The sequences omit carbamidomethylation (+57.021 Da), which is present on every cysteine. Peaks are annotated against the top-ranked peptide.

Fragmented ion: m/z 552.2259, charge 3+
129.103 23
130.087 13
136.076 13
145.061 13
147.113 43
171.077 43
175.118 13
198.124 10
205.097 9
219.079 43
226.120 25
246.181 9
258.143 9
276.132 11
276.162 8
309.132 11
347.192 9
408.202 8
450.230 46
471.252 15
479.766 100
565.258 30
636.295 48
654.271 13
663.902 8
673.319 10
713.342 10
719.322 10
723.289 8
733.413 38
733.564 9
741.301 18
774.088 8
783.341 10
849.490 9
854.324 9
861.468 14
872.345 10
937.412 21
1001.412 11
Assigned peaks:
636.295 y6
450.230 y4
219.079 a2
565.258 y5
937.412 y9-64
741.301 b7
654.271 b6
175.118 y1
309.132 int. GNH
1001.412 y9
872.345 b8
783.341 y7
854.324 b8-18
408.202 int. GNHV
723.289 b7-18
Leading candidate: DMGNHVSMM[Oxidation]ADSTSR
Probability: 0.98
Could also be: none found
Elemental formula: C62H103N21O26S3 | Calculated mass: 1653.6545 Da | Error: +0.8 ppm | Intensity explained: 39% | Cleavages seen: 7 of 14 | Measured neutral mass: 1653.656 Da | Order not shown by the fragments: D1-V6, S12-S14

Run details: The digestion used trypsin. Tandem mass spectra were obtained on Q Exactive HF.